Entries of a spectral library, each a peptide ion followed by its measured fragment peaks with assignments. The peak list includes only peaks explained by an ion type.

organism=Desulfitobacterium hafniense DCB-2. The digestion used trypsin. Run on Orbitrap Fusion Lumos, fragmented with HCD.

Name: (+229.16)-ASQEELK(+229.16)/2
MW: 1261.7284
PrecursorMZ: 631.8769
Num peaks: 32
216.099 4 int. SQ
230.172 100 cleaved tag
273.214 24 a1
301.209 33 b1
345.143 3 int. SQE
360.247 8 a2
370.231 3 b2-18
376.278 42 y1
388.242 19 b2
474.186 3 int. SQEE
488.307 11 a3
489.363 32 y2
498.291 4 b3-18
516.302 20 b3
600.396 4 y3-18
617.350 15 a4
618.407 22 y3
622.871 14 precursor-18^2+
645.345 32 b4
729.440 3 y4-18
746.393 18 a5
747.450 18 y4
756.377 2 b5-18
774.389 54 b5
857.500 2 y5-18
858.484 4 y5-17
859.479 10 a6
869.462 2 b6-18
875.510 10 y5
887.473 27 b6
944.532 4 y6-18
962.542 39 y6
Est. probability: 99%

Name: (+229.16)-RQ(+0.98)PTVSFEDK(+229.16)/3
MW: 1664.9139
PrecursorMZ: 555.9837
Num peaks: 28
120.082 59 F immonium
207.114 33 int. SF-28
230.172 64 cleaved tag
235.110 13 int. SF
258.162 14 b2^2+
348.208 10 b4-18^2+
357.214 23 b4^2+
376.279 100 y1
386.276 13 b1
441.259 12 b6-18^2+
450.265 36 b6^2+
491.307 88 y2
498.291 52 b2-17
515.317 15 b2
523.800 10 b7^2+
550.313 33 precursor-17^3+
588.321 17 b8^2+
602.338 14 y3-18
620.350 87 y3
645.834 17 b9^2+
696.392 34 b4-17
713.419 13 b4
767.419 43 y4
795.456 12 b5-17
854.451 55 y5
882.503 11 b6-17
899.526 12 b6
953.524 17 y6
Est. probability: 99%